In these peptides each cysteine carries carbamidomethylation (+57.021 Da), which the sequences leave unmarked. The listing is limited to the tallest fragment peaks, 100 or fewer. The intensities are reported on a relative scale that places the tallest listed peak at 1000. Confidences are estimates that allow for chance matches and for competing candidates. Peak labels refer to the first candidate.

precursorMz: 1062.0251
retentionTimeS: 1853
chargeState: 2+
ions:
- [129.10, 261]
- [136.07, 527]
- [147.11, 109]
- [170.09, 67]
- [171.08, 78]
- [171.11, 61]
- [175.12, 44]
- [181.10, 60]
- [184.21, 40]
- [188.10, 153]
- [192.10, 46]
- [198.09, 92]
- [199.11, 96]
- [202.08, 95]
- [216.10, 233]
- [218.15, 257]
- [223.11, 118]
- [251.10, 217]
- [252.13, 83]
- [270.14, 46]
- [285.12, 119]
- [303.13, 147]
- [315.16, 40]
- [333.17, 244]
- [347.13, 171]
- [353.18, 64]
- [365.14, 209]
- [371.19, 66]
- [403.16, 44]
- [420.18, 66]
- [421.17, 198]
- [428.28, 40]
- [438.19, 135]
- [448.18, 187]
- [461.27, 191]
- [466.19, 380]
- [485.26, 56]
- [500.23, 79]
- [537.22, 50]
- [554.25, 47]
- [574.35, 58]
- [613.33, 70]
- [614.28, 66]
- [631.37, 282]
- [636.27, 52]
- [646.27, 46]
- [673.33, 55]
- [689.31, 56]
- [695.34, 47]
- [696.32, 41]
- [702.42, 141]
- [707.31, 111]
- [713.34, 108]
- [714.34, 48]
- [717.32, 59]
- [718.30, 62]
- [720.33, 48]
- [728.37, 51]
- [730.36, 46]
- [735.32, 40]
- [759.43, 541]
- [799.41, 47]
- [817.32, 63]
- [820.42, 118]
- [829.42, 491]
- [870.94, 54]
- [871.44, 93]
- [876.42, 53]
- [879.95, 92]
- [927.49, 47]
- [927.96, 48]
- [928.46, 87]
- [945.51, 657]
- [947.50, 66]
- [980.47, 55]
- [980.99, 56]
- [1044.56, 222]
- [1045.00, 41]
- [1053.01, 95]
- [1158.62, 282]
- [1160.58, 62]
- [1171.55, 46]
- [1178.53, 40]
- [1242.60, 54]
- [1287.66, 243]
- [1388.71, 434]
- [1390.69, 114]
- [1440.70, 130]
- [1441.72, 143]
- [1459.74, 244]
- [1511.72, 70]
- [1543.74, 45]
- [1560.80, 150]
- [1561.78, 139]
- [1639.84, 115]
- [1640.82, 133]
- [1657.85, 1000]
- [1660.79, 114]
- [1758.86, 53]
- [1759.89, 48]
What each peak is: y(1) at 147.11, y(2) at 218.15, y(3) at 333.17, y(4) at 461.27, y(5) at 574.35, y(6) at 631.37, y(7) at 702.42, y(8) at 759.43, y(9) at 945.51, y(11) at 1158.62, y(12) at 1287.66, y(13) at 1388.71, y(14) at 1459.74, y(15) at 1560.80, y(16) at 1657.85, y(16)^2+ at 829.42, y(17)^2+ at 879.95, b(2) at 251.10, b(3) at 365.14, b(4) at 466.19, b(7) at 735.32, b(11) at 1178.53, y(1)-H2O at 129.10, y(3)-H2O at 315.16, y(9)-H2O at 927.49, y(14)-H2O at 1441.72, y(16)-H2O at 1639.84, y(16)-NH3 at 1640.82, y(16)-H2O^2+ at 820.42, y(17)-H2O^2+ at 870.94, y(17)-NH3^2+ at 871.44, y(18)-H2O^2+ at 927.96, y(18)-NH3^2+ at 928.46, b(3)-H2O at 347.13, b(4)-H2O at 448.18, b(6)-H2O at 646.27, b(7)-H2O at 717.32, b(7)-NH3 at 718.30, a(2) at 223.11, a(4) at 438.19, prec-H2O^2+ at 1053.01, internal-GL at 171.11, internal-TP-H2O at 181.10, internal-NT-CO at 188.10, internal-NT-H2O at 198.09, internal-TP at 199.11, internal-SN at 202.08, internal-NT at 216.10, internal-PTA-H2O at 252.13, internal-PTA at 270.14, internal-SNT-H2O at 285.12, internal-SNT at 303.13, internal-TPTA at 371.19, internal-PTATE at 500.23, internal-PTATEN at 614.28, immonium Y at 136.07
Peptide: YSNTPTATENVWGAGLKDAK 99%
Mods: none
Monoisotopic mass: 2122.0331 Da
Bond coverage: 17 of 19
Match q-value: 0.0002
Observed mass: 2122.036 Da
Stretches of unproven order: Y1-S2, N10-V11

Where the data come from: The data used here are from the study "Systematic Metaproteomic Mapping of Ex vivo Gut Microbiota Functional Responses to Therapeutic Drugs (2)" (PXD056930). Experimental condition: organism: human gut metagenome; material: feces (ex vivo cultured gut microbiota). Digestion of the proteins employed trypsin. Mass spectrometer: Orbitrap Exploris 480. Fragmentation method: HCD.